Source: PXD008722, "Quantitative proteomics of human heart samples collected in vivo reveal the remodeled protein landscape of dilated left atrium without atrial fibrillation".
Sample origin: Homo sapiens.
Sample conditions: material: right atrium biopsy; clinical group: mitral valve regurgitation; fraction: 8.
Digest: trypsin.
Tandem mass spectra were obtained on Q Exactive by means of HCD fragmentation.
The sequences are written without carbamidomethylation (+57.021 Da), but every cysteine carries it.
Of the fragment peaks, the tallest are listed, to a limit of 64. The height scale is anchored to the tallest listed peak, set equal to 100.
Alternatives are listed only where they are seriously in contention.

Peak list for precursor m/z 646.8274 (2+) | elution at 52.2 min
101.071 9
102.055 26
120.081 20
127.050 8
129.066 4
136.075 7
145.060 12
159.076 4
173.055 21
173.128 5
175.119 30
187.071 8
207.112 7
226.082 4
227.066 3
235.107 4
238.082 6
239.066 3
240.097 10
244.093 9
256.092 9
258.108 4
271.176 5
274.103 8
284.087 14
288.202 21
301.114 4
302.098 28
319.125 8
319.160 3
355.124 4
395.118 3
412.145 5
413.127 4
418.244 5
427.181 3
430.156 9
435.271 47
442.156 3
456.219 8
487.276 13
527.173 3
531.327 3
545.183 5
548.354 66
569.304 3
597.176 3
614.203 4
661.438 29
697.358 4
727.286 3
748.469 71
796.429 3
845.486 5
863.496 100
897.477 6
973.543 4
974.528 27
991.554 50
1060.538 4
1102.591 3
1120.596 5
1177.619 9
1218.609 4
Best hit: N[Deamidated]GEQDSILFIR
Probability: 0.99
PTMs: deamidation on N1
Calculated monoisotopic mass: 1291.6408 Da
Mass error: -0.5 ppm
Cleavages seen: 10 of 10
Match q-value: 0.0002
Protein: Myosin-binding protein H-like (MYBPHL, A2RUH7)
Residues: 103-113
Species: Homo sapiens
Precursor neutral mass: 1291.640 Da
Stretches of unproven order: none
Fragment ions: 101.071: immonium Q, 102.055: immonium E, 120.081: immonium F, 145.060: a2, 159.076: internal-GE-CO, 173.055: b2, 175.119: y1, 187.071: internal-GE, 240.097: internal-EQ-H2O, 244.093: internal-QD, 258.108: internal-EQ, 271.176: y2-NH3, 274.103: a3, 284.087: b3-H2O, 288.202: y2, 302.098: b3, 412.145: b4-H2O, 413.127: b4-NH3, 418.244: y3-NH3, 430.156: b4, 435.271: y3, 487.276: y8-H2O++, 527.173: b5-H2O, 531.327: y4-NH3, 545.183: b5, 548.354: y4, 614.203: b6-H2O, 661.438: y5, 727.286: b7-H2O, 748.469: y6, 845.486: y7-H2O, 863.496: y7, 973.543: y8-H2O, 974.528: y8-NH3, 991.554: y8, 1102.591: y9-H2O, 1120.596: y9, 1177.619: y10